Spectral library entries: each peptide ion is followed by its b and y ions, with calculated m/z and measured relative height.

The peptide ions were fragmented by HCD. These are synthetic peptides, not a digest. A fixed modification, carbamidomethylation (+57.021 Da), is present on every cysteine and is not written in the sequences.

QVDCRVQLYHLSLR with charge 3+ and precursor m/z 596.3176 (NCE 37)
175.119,50 y1+
228.134,17 b2+
288.203,6 y2+
313.193,48 y5++
375.235,48 y3+
488.319,90 y4+
625.378,85 y5+
642.880,7 y10++
659.293,8 b5+
722.896,100 y11++
758.361,7 b6+
780.409,78 y12++
788.441,44 y6+
829.943,21 y13++
886.420,6 b7+
901.525,20 y7+
1029.584,7 y8+

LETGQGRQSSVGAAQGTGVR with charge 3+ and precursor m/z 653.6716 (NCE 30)
175.119,3 y1+
243.134,33 b2+
331.209,4 y3+
344.182,5 b3+
344.690,4 y7++
432.257,4 y4+
458.254,4 y10++
479.241,4 b9++
489.278,29 y5+
522.757,4 b10++
600.802,6 b12++
617.337,22 y6+
688.374,26 y7+
715.877,19 y15++
742.384,3 b7+
759.411,10 y8+
779.906,8 y16++
808.417,25 y17++
816.432,46 y9+
858.940,100 y18++
915.501,10 y10+
923.462,16 y19++
1002.533,3 y11+
1044.507,6 b10+

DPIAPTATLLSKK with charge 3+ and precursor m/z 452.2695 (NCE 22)
147.113,3 y1+
213.087,20 b2+
238.166,2 y4++
275.208,1 y2+
294.708,4 y5++
326.171,16 b3+
345.231,7 y6++
362.240,8 y3+
380.750,2 y7++
397.208,14 b4+
431.274,3 y8++
475.324,20 y4+
479.800,97 y9++
494.261,1 b5+
515.319,100 y10++
571.861,76 y11++
588.408,9 y5+
595.309,2 b6+
620.387,4 y12++
666.346,5 b7+
689.456,6 y6+
760.493,3 y7+
767.393,5 b8+
861.540,2 y8+
880.477,2 b9+
958.593,4 y9+
1029.630,1 y10+

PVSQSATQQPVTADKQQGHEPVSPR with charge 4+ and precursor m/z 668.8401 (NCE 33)
175.119,7 y1+
197.128,27 b2+
272.172,10 y2+
278.166,3 y5++
284.160,7 b3+
336.174,10 y9+++
359.204,11 y3+
411.217,4 y7++
412.219,10 b4+
458.272,2 y4+
499.251,11 b5+
517.262,6 y14+++
555.325,63 y5+
570.288,18 b6+
582.636,16 y16+++
631.834,15 y11++
671.336,10 b7+
684.367,13 y6+
689.347,13 y12++
724.866,16 y13++
725.370,13 y20+++
754.380,3 y21+++
775.390,53 y14++
799.394,10 b8+
821.426,6 y7+
824.924,15 y15++
873.450,100 y16++
878.448,12 y8+
927.453,10 b9+
1006.506,8 y9+
1052.032,2 y19++
1134.565,8 y10+
1262.660,3 y11+
1377.687,3 y12+

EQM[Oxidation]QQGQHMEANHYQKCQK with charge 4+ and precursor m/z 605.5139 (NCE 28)
258.108,8 b2+
427.713,6 y6++
435.202,3 y3+
496.243,3 y7++
525.238,16 y12+++
563.297,2 y4+
586.931,100 y14+++
629.618,35 y15+++
653.304,9 y10++
672.304,31 y16+++
691.356,8 y5+
715.628,14 b17+++
718.824,14 y11++
721.316,81 y17+++
787.354,10 y12++
854.419,7 y6+
879.894,6 y14++

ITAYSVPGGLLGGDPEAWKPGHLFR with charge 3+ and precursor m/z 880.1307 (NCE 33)
175.119,14 y1+
215.139,15 b2+
286.176,5 b3+
315.180,4 y5++
322.187,6 y2+
427.753,2 y7++
435.271,6 y3+
449.239,3 b4+
536.271,2 b5+
556.312,2 y9++
572.330,5 y4+
629.352,6 y5+
635.340,2 b6+
669.359,26 y11++
726.405,100 y6+
755.383,1 y13++
783.894,6 y14++
840.436,9 y15++
854.500,24 y7+
896.978,1 y16++
925.489,4 y17++
954.000,4 y18++
1002.526,44 y19++
1040.579,16 y8+
1052.060,1 y20++
1095.576,3 y21++
1111.616,15 y9+
1177.108,2 y22++
1212.627,1 y23++
1240.659,3 y10+
1337.711,80 y11+
1452.738,4 y12+
1509.760,6 y13+
1566.781,18 y14+
1679.865,6 y15+

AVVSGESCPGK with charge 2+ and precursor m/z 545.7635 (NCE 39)
147.113,6 y1+
171.113,53 b2+
204.134,12 y2+
270.181,6 b3+
301.187,100 y3+
357.213,1 b4+
411.177,1 y8++
461.218,15 y4+
548.250,17 y5+
677.292,5 y6+
734.314,23 y7+
821.346,47 y8+
920.414,17 y9+
1019.483,1 y10+

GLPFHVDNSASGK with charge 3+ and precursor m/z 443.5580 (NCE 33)
147.113,29 y1+
171.113,33 b2+
204.134,24 y2+
225.121,3 y5++
268.166,8 b3+
291.166,40 y3+
326.184,4 b6++
362.203,21 y4+
449.235,14 y5+
457.720,100 y9++
531.254,32 y10++
563.270,20 b11++
563.278,20 y6+
579.781,39 y11++
678.305,37 y7+
777.374,46 y8+
914.433,30 y9+
1061.501,5 y10+

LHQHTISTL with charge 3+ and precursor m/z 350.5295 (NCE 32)
132.102,100 y1+
251.150,93 b2+
258.638,41 b4++
309.161,87 b5++
365.703,7 b6++
379.209,49 b3+
400.219,35 y7++
409.219,7 b7++
516.268,50 b4+
617.315,48 b5+
799.431,12 y7+